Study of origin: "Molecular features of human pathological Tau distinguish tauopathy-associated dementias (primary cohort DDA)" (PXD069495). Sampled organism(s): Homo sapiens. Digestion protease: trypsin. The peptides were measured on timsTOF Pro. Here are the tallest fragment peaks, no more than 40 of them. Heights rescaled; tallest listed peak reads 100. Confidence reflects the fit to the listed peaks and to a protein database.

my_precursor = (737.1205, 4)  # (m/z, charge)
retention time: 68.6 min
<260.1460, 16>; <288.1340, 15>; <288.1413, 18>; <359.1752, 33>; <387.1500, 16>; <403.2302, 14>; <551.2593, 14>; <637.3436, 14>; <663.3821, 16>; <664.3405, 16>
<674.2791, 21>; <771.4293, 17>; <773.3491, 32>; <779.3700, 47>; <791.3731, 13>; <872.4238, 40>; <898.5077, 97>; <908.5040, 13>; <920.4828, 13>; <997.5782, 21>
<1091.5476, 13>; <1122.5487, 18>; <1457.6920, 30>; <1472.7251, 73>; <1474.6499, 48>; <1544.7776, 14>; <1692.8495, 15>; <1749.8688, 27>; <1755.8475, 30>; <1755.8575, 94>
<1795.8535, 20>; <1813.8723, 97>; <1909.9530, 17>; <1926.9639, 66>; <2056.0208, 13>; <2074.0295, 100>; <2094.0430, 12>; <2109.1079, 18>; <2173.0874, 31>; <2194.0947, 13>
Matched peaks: 260.1460 a2 | 288.1340 b2 | 359.1752 b3 | 387.1500 internal AAED | 674.2791 b6 | 773.3491 b7 | 872.4238 b8 | 1122.5487 y10 | 1544.7776 y14 | 1692.8495 y16-CH4SO | 1749.8688 y17-CH4SO | 1795.8535 y17-H2O | 1813.8723 y17 | 1909.9530 y18-NH3 | 1926.9639 y18 | 2056.0208 y19-H2O | 2074.0295 y19 | 2109.1079 y20-CH4SO | 2173.0874 y20
Candidate peptides:
* C(pam)LAAEDVVFIGPDTHAIQAM(ox)GDKIESK (0.90)
Elemental formula: C127H205N33O43S2 | Mass error: +7.4 ppm | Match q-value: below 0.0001 | Species: Homo sapiens | Order not fixed by the main ion series: C1-L2, A4-D6, G11-D13, T14-I17, Q18-K27